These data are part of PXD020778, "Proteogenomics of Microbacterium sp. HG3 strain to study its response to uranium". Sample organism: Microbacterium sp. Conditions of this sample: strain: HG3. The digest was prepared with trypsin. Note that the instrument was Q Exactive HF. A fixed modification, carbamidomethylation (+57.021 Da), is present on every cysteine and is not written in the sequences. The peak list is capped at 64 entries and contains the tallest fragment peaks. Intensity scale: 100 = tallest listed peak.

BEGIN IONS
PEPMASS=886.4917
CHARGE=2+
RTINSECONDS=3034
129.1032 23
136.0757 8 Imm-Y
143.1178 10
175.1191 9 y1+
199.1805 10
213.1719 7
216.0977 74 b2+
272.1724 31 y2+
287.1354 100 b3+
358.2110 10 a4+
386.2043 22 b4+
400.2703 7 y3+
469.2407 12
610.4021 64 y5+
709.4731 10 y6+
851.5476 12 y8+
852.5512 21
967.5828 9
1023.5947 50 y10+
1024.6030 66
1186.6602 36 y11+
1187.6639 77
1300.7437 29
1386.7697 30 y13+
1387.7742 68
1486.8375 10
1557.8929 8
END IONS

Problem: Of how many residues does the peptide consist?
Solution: It has 17 residues.

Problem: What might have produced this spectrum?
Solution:
- SQAVSLYGDAAVPLKPR - 0.99

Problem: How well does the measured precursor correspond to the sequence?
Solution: The deviation from the calculated m/z of 886.4887 is +3.4 ppm.

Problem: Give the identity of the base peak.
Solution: m/z: 287.1354 | Ion: b3+ | Description: the first 3 residues (SQA), charge 1+

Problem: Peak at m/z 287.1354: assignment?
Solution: The m/z 287.1354 peak is b3+, meaning the first 3 residues (SQA), charge 1+.